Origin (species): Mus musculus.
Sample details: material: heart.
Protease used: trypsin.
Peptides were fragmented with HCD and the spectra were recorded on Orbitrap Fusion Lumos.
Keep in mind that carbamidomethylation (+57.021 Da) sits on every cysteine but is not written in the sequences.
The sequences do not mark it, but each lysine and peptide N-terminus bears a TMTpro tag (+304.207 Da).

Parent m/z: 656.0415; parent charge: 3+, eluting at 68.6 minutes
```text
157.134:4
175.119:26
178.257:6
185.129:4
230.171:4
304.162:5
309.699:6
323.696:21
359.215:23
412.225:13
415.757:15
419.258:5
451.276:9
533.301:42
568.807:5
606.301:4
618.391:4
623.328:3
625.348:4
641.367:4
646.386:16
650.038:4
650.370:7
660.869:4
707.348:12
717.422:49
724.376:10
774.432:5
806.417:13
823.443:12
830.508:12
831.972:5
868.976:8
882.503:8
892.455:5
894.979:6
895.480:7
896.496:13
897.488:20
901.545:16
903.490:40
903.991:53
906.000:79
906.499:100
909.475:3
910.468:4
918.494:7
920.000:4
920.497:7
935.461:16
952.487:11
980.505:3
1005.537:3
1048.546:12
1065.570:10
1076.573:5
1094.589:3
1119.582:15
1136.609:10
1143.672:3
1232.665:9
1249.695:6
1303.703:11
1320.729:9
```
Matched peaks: y1 175.119, y2 304.162, y4 623.328, y5 724.376, y6 823.443, y6^2+ 412.225, y7 952.487, y8 1065.570, y9 1136.609, y9^2+ 568.807, y10 1249.695, y10^2+ 625.348, y11 1320.729, y11^2+ 660.869, y13^2+ 774.432, b1 419.258, b2 533.301, b3 646.386, b4 717.422, b5 830.508, b6 901.545, b8 1143.672, b12^2+ 831.972, b13^2+ 896.496, y4-NH3 606.301, y5-NH3 707.348, y6-NH3 806.417, y7-NH3 935.461, y8-NH3 1048.546, y9-NH3 1119.582, y10-NH3 1232.665, y11-NH3 1303.703, a3 618.391, precursor-H2O^3+ 650.038, precursor-NH3^3+ 650.370, int(IA-CO) 157.134, int(IA) 185.129
Likeliest peptide: NNIALALEVTYRER
P(correct): 0.99
Elemental formula: C80[13C]7H145N23[15N]2O26
Error: +3.0 ppm
Share of listed intensity explained: 47%
Backbone bonds with an ion: 12 of 13
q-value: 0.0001
Source protein: ATP synthase peripheral stalk subunit b, mitochondrial (Atp5pb, Q9CQQ7)
Location: 172-185
Order taken from the database: Y11-R12